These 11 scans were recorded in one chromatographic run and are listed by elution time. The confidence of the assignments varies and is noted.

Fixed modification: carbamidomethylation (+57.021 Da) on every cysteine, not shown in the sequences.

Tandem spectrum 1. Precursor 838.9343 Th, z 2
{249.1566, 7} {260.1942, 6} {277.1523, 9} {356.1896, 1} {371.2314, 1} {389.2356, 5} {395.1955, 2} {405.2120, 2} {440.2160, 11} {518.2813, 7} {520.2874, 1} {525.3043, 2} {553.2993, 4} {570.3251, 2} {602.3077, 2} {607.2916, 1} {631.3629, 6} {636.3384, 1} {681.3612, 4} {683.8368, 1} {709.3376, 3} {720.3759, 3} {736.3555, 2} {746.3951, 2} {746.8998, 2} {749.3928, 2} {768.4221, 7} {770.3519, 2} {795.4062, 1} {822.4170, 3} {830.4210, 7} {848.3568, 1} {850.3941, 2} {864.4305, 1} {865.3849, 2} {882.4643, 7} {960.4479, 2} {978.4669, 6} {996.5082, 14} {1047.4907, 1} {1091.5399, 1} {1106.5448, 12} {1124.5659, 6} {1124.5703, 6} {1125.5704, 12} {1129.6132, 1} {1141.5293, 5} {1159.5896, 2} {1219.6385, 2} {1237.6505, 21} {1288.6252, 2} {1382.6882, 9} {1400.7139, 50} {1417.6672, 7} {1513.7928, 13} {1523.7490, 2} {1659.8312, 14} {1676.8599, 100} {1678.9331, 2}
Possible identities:
1. YLYLQNNHIEEIK [0.99]
Calculated monoisotopic mass: 1675.8570 Da; Share of listed intensity explained: 79%; Cleavages seen: 11 of 12; Precursor neutral mass: 1675.854 Da; Order taken from the database: I12-K13
Labelled peaks: [(249.1566, "a2"), (260.1942, "y2"), (277.1523, "b2"), (356.1896, "int. LQN"), (371.2314, "y3-H2O"), (389.2356, "y3"), (405.2120, "int. YLQ"), (440.2160, "b3"), (518.2813, "y4"), (525.3043, "a4"), (553.2993, "b4"), (631.3629, "y5"), (681.3612, "b5"), (709.3376, "b11++"), (768.4221, "y6"), (795.4062, "b6"), (830.4210, "precursor-NH3++"), (882.4643, "y7"), (996.5082, "y8"), (1106.5448, "y9-H2O"), (1124.5703, "y9"), (1159.5896, "b9"), (1219.6385, "y10-H2O"), (1237.6505, "y10"), (1288.6252, "b10"), (1382.6882, "y11-H2O"), (1400.7139, "y11"), (1417.6672, "b11"), (1513.7928, "y12"), (1676.8599, "precursor")]

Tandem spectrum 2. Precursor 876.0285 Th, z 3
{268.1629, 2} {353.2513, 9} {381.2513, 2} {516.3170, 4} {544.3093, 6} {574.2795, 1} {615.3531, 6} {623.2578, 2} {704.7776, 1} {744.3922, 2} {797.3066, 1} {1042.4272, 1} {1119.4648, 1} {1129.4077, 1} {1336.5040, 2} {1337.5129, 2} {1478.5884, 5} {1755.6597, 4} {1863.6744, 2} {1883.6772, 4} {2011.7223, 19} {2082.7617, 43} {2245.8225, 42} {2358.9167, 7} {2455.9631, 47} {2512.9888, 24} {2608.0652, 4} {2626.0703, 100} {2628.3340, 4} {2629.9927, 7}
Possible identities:
1. LGPIYAEECDAACGPDHFSCSNR [0.99]
Calculated monoisotopic mass: 2625.0683 Da; Share of listed intensity explained: 92%; Cleavages seen: 12 of 22; Precursor neutral mass: 2625.064 Da; Order taken from the database: E8-C9, C13-G14, P15-F18, S19-R23
Labelled peaks: [(268.1629, "b3"), (353.2513, "a4"), (381.2513, "b4"), (516.3170, "a5"), (544.3093, "b5"), (615.3531, "b6"), (623.2578, "y5"), (744.3922, "b7"), (797.3066, "y14++"), (1119.4648, "y9"), (1336.5040, "y11"), (1337.5129, "y11 M+1"), (1478.5884, "y13"), (2011.7223, "y17"), (2082.7617, "y18"), (2245.8225, "y19"), (2358.9167, "y20"), (2455.9631, "y21"), (2512.9888, "y22"), (2626.0703, "precursor")]

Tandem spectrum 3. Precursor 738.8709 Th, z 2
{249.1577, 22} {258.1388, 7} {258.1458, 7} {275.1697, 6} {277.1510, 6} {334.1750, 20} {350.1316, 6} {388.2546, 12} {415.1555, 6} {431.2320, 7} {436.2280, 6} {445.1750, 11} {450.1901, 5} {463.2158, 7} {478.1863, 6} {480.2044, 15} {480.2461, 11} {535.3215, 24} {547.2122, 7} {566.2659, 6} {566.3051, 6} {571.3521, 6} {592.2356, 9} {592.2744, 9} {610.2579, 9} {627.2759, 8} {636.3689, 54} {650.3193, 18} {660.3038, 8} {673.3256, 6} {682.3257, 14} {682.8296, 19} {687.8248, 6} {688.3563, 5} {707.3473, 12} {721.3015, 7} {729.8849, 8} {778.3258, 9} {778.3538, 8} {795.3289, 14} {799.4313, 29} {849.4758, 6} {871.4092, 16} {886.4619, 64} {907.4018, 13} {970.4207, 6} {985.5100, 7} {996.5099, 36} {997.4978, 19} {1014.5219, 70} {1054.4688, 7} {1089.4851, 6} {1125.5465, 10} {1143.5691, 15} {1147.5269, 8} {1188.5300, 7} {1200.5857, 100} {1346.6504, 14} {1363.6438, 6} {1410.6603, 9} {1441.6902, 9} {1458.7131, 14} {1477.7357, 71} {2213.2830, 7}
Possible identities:
1. LYGEQSYTFIQK [0.99]
Calculated monoisotopic mass: 1475.7296 Da; Share of listed intensity explained: 58%; Cleavages seen: 10 of 11; Precursor neutral mass: 1475.727 Da; Order taken from the database: Q11-K12
Labelled peaks: [(249.1577, "a2"), (258.1458, "y2-NH3"), (275.1697, "y2"), (277.1510, "b2"), (334.1750, "b3"), (350.1316, "int. YGE"), (388.2546, "y3"), (463.2158, "b4"), (480.2044, "int. QSYT"), (535.3215, "y4"), (636.3689, "y5"), (673.3256, "y11-H2O++"), (682.3257, "y11++"), (682.8296, "y11++ M+1"), (799.4313, "y6"), (886.4619, "y7"), (996.5099, "y8-H2O"), (997.4978, "y8-NH3"), (1014.5219, "y8"), (1089.4851, "b9"), (1125.5465, "y9-H2O"), (1143.5691, "y9"), (1200.5857, "y10"), (1363.6438, "y11")]

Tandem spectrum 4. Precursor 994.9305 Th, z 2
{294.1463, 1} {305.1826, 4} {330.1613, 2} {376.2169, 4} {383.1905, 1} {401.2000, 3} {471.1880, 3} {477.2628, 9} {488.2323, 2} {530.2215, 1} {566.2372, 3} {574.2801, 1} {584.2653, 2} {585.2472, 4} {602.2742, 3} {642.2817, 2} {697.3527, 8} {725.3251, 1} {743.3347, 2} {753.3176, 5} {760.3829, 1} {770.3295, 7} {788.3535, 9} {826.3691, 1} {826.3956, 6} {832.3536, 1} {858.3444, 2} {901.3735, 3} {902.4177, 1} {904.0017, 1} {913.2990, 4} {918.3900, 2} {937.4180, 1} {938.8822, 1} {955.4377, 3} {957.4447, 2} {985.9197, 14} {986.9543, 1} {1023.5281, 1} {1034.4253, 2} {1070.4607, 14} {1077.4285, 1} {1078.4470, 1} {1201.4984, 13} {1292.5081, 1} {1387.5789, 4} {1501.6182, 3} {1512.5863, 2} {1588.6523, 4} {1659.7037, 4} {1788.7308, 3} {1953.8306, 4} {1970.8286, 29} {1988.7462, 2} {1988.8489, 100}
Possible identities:
1. LSEASNWMDEEGYTAGTK [0.99]
Calculated monoisotopic mass: 1987.8469 Da; Share of listed intensity explained: 74%; Cleavages seen: 13 of 17; Precursor neutral mass: 1987.846 Da; Order taken from the database: L1-S2, G12-Y13, G16-K18
Labelled peaks: [(305.1826, "y3"), (330.1613, "b3"), (376.2169, "y4"), (383.1905, "b4-H2O"), (401.2000, "b4"), (477.2628, "y5"), (488.2323, "b5"), (574.2801, "a6"), (584.2653, "b6-H2O"), (585.2472, "b6-NH3"), (602.2742, "b6"), (697.3527, "y7"), (788.3535, "b7"), (826.3956, "y8"), (901.3735, "b8-H2O"), (937.4180, "y9-H2O"), (955.4377, "y9"), (985.9197, "precursor-H2O++"), (1034.4253, "b9"), (1070.4607, "y10"), (1201.4984, "y11"), (1292.5081, "b11"), (1387.5789, "y12"), (1501.6182, "y13"), (1512.5863, "b13"), (1588.6523, "y14"), (1659.7037, "y15"), (1788.7308, "y16"), (1988.8489, "precursor")]

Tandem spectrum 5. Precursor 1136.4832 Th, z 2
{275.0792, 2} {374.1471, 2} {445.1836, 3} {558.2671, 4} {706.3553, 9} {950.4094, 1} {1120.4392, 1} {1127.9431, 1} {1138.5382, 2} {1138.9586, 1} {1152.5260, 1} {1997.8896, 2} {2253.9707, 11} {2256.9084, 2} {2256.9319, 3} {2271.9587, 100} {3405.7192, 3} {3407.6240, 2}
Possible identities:
1. CNVALGTCEDSSGSQPWFEK [0.90]
Calculated monoisotopic mass: 2270.9572 Da; Share of listed intensity explained: 83%; Cleavages seen: 6 of 19; Precursor neutral mass: 2270.952 Da; Order taken from the database: C1-N2, G6-D10, S11-Q15, P16-K20
Labelled peaks: [(275.0792, "b2"), (374.1471, "b3"), (445.1836, "b4"), (558.2671, "b5"), (706.3553, "y5"), (1120.4392, "b10"), (1152.5260, "y10"), (1997.8896, "y18"), (2271.9587, "precursor")]

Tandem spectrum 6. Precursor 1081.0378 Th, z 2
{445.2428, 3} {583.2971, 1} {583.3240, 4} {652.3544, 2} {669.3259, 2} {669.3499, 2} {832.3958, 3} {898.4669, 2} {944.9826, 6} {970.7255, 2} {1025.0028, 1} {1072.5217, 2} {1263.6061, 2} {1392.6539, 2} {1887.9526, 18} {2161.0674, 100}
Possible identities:
1. LCPVLSVENGFIYSHPSNK [0.90]
Calculated monoisotopic mass: 2160.0674 Da; Share of listed intensity explained: 92%; Cleavages seen: 7 of 18; Precursor neutral mass: 2160.061 Da; Order taken from the database: L1-C2, P3-L5, S6-V7, N9-I12, S14-H15, P16-K19
Labelled peaks: [(445.2428, "y4"), (583.3240, "b5"), (652.3544, "b6-H2O"), (669.3259, "y6"), (832.3958, "y7"), (898.4669, "b8"), (1072.5217, "precursor-NH3++"), (1263.6061, "y11"), (1392.6539, "y12"), (1887.9526, "y17"), (2161.0674, "precursor")]

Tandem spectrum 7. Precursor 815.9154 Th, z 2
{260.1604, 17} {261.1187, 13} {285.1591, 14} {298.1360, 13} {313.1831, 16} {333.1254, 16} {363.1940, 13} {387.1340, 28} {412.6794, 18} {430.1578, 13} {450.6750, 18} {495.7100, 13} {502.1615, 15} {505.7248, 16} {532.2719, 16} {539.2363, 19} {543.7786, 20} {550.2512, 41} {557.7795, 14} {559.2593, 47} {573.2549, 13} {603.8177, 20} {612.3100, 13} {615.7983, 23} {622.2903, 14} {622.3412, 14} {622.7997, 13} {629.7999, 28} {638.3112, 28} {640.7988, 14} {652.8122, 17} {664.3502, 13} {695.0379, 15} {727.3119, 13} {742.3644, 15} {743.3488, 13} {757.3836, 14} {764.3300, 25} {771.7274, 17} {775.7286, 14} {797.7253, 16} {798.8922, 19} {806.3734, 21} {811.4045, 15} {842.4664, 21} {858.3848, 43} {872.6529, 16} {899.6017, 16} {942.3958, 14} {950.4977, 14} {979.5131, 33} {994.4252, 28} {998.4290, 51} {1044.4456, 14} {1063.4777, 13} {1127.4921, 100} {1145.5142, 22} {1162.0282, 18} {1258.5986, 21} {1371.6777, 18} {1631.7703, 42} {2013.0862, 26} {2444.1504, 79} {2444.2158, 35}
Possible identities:
1. KPGM[Oxidation]NAGADWTLLLQ [0.90]
Calculated monoisotopic mass: 1629.8185 Da; Share of listed intensity explained: 22%; Cleavages seen: 6 of 14; Precursor neutral mass: 1629.816 Da; Order taken from the database: K1-A8, L14-Q15
Labelled peaks: [(260.1604, "y2"), (333.1254, "int. M[Oxidation]NA"), (573.2549, "b11++"), (629.7999, "b12++"), (743.3488, "b8"), (858.3848, "b9"), (1044.4456, "b10"), (1127.4921, "b11-H2O"), (1145.5142, "b11"), (1258.5986, "b12"), (1371.6777, "b13")]

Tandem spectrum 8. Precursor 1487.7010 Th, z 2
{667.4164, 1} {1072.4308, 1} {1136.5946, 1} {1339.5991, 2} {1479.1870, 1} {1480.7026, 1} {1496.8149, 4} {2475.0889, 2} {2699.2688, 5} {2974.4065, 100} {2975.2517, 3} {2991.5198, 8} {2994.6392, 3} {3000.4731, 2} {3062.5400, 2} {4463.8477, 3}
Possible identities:
1. LLSVSPDSSSVYTWIPAVGYSSGDAQCK [0.60]
2. another sequence or form [0.40]
Precursor neutral mass: 2973.387 Da
Labelled peaks: [(1072.4308, "y10"), (1339.5991, "y13"), (1479.1870, "precursor-NH3++"), (2475.0889, "y23"), (2974.4065, "precursor")]

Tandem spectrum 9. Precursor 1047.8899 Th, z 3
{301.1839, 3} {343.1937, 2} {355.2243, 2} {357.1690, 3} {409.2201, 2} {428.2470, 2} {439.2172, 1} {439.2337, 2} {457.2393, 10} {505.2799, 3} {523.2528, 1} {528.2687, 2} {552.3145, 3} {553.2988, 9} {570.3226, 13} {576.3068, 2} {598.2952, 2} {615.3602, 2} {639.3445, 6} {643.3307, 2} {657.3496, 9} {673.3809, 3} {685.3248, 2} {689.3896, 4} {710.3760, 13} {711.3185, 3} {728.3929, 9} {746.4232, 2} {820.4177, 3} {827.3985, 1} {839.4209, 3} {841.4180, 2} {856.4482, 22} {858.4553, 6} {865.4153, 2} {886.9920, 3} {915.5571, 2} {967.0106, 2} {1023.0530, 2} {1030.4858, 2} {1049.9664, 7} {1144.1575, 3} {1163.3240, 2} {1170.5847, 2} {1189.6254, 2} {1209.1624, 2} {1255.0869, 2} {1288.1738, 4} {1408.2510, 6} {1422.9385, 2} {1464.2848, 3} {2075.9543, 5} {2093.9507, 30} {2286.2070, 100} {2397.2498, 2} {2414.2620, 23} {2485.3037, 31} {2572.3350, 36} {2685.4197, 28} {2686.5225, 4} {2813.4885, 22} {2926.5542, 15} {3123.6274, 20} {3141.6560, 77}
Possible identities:
1. NTLQLSAQPGSLCGLSAVDQSVLILESGKR [0.90]
Calculated monoisotopic mass: 3140.6500 Da; Share of listed intensity explained: 76%; Cleavages seen: 12 of 29; Precursor neutral mass: 3140.648 Da; Order taken from the database: N1-T2, P9-S11, L12-D19, Q20-V22, E26-R30
Labelled peaks: [(301.1839, "a3"), (343.1937, "int. TLQ"), (428.2470, "int. QSVL"), (439.2337, "b4-H2O"), (457.2393, "b4"), (552.3145, "b5-H2O"), (553.2988, "b5-NH3"), (570.3226, "b5"), (576.3068, "y5"), (615.3602, "y11++"), (639.3445, "b6-H2O"), (657.3496, "b6"), (689.3896, "y6"), (710.3760, "b7-H2O"), (728.3929, "b7"), (839.4209, "b8-NH3"), (856.4482, "b8"), (915.5571, "y8"), (1023.0530, "y19++"), (2286.2070, "y22"), (2397.2498, "y23-NH3"), (2414.2620, "y23"), (2485.3037, "y24"), (2572.3350, "y25"), (2685.4197, "y26"), (2813.4885, "y27"), (2926.5542, "y28"), (3141.6560, "precursor")]

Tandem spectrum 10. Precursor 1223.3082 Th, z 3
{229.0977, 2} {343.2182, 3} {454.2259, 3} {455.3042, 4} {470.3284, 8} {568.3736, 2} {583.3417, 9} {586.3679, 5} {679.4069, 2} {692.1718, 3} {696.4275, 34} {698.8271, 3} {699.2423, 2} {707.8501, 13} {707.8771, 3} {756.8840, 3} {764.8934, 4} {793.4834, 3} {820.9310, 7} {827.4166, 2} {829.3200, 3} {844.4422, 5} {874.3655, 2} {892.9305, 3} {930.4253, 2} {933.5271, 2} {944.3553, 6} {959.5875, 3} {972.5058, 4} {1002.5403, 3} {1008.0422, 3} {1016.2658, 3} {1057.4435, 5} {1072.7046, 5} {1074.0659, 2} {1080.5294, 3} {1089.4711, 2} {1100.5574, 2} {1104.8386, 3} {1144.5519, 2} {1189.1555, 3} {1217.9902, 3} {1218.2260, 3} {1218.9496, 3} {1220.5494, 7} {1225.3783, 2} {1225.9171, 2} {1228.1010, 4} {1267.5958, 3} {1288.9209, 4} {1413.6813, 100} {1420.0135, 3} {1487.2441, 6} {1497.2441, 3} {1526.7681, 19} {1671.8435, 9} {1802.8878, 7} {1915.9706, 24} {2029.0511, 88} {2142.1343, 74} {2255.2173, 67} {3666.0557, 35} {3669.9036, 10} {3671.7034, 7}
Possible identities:
1. LQVLEIPYEQEELSMLILLPNETQDGSDPLLK [0.70]
2. LQVLELPYEQEELSMLILLPNETQDGSDPLLK [0.15]
I/L variants: identical fragment masses.
Precursor neutral mass: 3666.903 Da
Labelled peaks for the leading candidate: [(454.2259, "int. LPNE"), (470.3284, "y4"), (583.3417, "b5"), (679.4069, "b6-NH3"), (696.4275, "b6"), (698.8271, "y13-NH3++"), (793.4834, "b7"), (827.4166, "y8-NH3"), (844.4422, "y8"), (972.5058, "y9"), (1413.6813, "y13"), (1526.7681, "y14"), (1671.8435, "b14"), (1802.8878, "b15"), (1915.9706, "b16"), (2029.0511, "b17"), (2142.1343, "b18"), (2255.2173, "b19")]

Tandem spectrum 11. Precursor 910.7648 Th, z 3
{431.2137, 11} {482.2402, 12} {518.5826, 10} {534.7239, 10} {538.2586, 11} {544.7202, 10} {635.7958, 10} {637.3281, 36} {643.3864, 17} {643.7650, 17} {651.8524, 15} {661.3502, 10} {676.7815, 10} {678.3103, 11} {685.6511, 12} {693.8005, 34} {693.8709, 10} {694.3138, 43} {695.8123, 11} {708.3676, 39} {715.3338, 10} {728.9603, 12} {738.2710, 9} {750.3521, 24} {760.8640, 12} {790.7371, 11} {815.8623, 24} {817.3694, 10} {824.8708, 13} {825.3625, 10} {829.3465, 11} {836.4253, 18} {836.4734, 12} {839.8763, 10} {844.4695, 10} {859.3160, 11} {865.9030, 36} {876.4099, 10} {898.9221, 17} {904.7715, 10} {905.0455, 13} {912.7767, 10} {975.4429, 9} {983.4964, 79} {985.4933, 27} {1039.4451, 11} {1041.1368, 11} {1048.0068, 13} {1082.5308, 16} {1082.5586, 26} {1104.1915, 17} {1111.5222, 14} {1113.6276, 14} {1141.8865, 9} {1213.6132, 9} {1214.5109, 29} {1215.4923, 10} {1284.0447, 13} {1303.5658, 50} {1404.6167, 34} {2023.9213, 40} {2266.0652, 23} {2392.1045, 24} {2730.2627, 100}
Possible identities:
1. QQSHYGGSGTTQATIMVFQAVAEYR [0.90]
Calculated monoisotopic mass: 2729.2868 Da; Share of listed intensity explained: 41%; Cleavages seen: 9 of 24; Precursor neutral mass: 2729.273 Da; Order taken from the database: Q1-A13, A22-R25
Labelled peaks: [(538.2586, "y4"), (637.3281, "y5"), (643.7650, "b13-NH3++"), (693.8005, "b14-H2O++"), (708.3676, "y6"), (750.3521, "b15-H2O++"), (815.8623, "b16-H2O++"), (824.8708, "b16++"), (836.4253, "y7"), (865.9030, "b17-NH3++"), (904.7715, "precursor-H2O+++"), (983.4964, "y8"), (1082.5586, "y9"), (1213.6132, "y10"), (1214.5109, "b12-H2O"), (1215.4923, "b12-NH3"), (1303.5658, "b13"), (1404.6167, "b14")]

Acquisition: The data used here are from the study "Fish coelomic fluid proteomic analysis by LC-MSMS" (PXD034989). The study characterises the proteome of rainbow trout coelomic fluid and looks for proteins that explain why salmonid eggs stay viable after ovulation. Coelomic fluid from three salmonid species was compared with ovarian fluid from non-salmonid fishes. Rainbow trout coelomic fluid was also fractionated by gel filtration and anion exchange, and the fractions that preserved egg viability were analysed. enzyme=trypsin. Instrument | timsTOF Pro.